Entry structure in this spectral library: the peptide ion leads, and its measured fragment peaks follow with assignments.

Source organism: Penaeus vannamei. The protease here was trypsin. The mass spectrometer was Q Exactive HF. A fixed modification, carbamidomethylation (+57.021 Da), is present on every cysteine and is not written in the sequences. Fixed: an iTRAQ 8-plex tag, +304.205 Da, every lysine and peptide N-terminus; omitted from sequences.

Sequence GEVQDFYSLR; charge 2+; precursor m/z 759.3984
110.071 53
136.076 43 imm. Y
141.093 18
143.099 25
145.099 35
145.110 13
147.110 14
158.093 13 y1-NH3
163.111 18
175.119 74 y1
201.124 11 int SL
201.182 75
203.183 24
205.189 13
219.193 58
221.194 16
223.201 12
253.079 17
304.161 12
305.207 32
323.218 20
362.231 22 b1
404.277 17
418.291 14
451.315 38
452.271 14
463.282 13 a2
491.276 34 b2
590.345 17 b3
685.367 62 y5
833.430 39 b5
928.449 12 y7
980.501 15 b6
1027.522 21 y8
1212.572 17
1213.585 100
1299.603 26
1357.676 13
1373.681 20
1375.692 33
Probability: 0.99

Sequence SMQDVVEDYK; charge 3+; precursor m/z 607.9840
110.072 84
136.076 71 imm. Y
141.093 41
147.110 38
156.077 36
157.097 23
158.080 28
159.091 20
159.103 35
160.088 45
163.111 27
175.119 91
187.144 48
201.182 36
203.184 47
219.193 34
221.194 52
223.201 20
225.043 24
232.140 69
239.094 26
253.079 42
288.203 53
305.207 39
323.217 35
333.165 20
335.182 23
392.243 21 b1
418.291 27
435.270 25
450.188 32
451.314 96 y1
564.314 96
590.291 59
614.377 35 y2
729.408 20 y3
766.366 100 b4
858.446 24 y4
865.432 39 b5
882.446 26
Probability: 0.99

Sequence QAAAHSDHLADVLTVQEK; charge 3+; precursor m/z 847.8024
110.071 45 imm. H
141.093 33
143.101 18
145.099 27
147.110 18
159.104 14
163.111 17
175.119 100
201.182 50
203.184 29
219.193 51
221.194 27
253.079 29
305.208 28
323.217 24
387.271 68
421.266 17
433.269 18 b1
451.314 43 y1
461.205 14
467.269 28
547.784 37
560.273 18
561.781 48 b8++
562.273 22
566.338 17
604.324 17
618.323 25 b9++
653.842 18 b10++
662.338 15
708.424 15 y3
711.356 83 b11++
760.889 30 b12++
817.447 27
829.463 39
830.451 42
849.463 37
858.949 22 b14-H2O++
908.536 20 y5
985.500 15 b7
Probability: 0.99

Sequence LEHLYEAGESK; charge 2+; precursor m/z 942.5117
110.072 21 imm. H
138.055 25
139.087 31
141.093 45
143.101 26
145.099 31
147.110 41
149.117 29
159.104 21
175.119 74
201.181 69
203.183 82
205.190 54
219.192 57
219.345 20
221.194 58
223.201 39
305.207 34
376.243 22
380.192 46
400.207 34
451.314 54 y1
538.345 24 y2
550.381 21
570.298 68
724.404 22 y4
752.923 20
767.417 45
821.452 60
829.424 20
832.423 23
835.095 100
835.427 65
924.509 59
960.547 22 b5
1089.582 25 b6
1100.043 19
1346.678 20 b9
1391.739 21
1579.821 78
Probability: 0.99